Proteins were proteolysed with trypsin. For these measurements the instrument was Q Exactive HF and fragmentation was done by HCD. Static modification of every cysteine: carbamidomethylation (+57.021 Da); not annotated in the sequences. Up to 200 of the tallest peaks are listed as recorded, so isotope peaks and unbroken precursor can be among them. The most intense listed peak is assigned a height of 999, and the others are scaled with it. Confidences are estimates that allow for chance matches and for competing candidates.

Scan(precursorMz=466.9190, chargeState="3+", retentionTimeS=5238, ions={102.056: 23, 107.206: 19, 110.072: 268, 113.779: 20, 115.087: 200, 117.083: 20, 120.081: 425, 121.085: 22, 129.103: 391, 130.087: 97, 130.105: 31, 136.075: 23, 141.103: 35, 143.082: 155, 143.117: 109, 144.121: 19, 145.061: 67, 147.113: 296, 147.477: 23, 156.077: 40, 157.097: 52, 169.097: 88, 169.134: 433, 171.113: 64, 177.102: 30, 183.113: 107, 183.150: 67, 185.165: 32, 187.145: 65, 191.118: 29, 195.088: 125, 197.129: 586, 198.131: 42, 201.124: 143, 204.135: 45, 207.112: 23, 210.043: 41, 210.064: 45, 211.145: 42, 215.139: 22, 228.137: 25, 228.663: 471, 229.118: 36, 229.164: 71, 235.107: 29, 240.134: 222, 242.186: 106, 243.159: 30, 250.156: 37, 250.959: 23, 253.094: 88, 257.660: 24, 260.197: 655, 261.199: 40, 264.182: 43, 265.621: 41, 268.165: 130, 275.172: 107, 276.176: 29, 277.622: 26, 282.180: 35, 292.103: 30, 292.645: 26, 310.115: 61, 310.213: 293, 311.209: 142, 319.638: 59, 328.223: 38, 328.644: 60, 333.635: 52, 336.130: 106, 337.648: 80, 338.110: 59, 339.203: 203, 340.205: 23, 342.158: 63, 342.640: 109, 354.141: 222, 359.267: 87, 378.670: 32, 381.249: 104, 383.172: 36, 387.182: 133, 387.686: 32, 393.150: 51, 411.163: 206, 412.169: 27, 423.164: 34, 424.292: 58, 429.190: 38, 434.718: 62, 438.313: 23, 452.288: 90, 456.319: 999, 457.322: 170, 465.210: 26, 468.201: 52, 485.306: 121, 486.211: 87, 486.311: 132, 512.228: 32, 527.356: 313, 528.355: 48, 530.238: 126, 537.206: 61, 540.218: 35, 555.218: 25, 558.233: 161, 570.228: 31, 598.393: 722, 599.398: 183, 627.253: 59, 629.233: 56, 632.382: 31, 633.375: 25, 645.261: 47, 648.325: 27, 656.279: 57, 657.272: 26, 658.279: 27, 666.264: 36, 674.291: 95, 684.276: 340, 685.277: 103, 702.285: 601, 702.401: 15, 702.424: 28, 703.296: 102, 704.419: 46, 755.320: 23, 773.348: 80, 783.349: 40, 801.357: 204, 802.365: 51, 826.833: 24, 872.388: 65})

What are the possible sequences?
TDHGFSGVAAPVLK - 0.99

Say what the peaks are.
* 110.072 = immonium H
* 115.087 = int(AA-28)
* 120.081 = immonium F
* 121.085 = immonium F iso1
* 129.103 = y1-18
* 130.087 = y1-17
* 130.105 = y1-18 iso1
* 141.103 = int(AP-28)
* 143.082 = int(AA)
* 143.117 = int(VA-28)
* 144.121 = int(VA-28) iso1
* 145.061 = int(SG)
* 147.113 = y1
* 157.097 = int(GV)
* 169.097 = int(AP)
* 169.134 = int(PV-28)
* 171.113 = int(VA)
* 195.088 = int(HG)
* 197.129 = int(PV)
* 198.131 = int(PV) iso1
* 207.112 = int(FS-28)
* 228.137 = int(GVA)
* 228.663 = y4(2+)
* 229.164 = y4(2+) iso1
* 235.107 = int(FS)
* 240.134 = int(AAP)
* 242.186 = y2-18
* 253.094 = int(DH)
* 260.197 = y2
* 261.199 = y2 iso1
* 264.182 = y5(2+)
* 268.165 = int(APV)
* 310.115 = int(DHG)
* 310.213 = int(PVL)
* 336.130 = b3-18
* 339.203 = int(VAAP)
* 340.205 = int(VAAP) iso1
* 342.158 = int(HGF)
* 342.640 = b7-18(2+)
* 354.141 = b3
* 359.267 = y3
* 381.249 = int(APVL)
* 393.150 = b4-18
* 411.163 = b4
* 412.169 = b4 iso1
* 429.190 = int(HGFS)
* 456.319 = y4
* 457.322 = y4 iso1
* 527.356 = y5
* 528.355 = y5 iso1
* 530.238 = a5
* 540.218 = b5-18
* 558.233 = b5
* 598.393 = y6
* 599.398 = y6 iso1
* 627.253 = b6-18
* 645.261 = b6
* 674.291 = a7
* 684.276 = b7-18
* 685.277 = b7-18 iso1
* 702.285 = b7
* 783.349 = b8-18
* 801.357 = b8
* 802.365 = b8 iso1
* 872.388 = b9

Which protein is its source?
Cuticle protein (CELE_E04F6.8, Q19063, Caenorhabditis elegans), residues 111 to 124.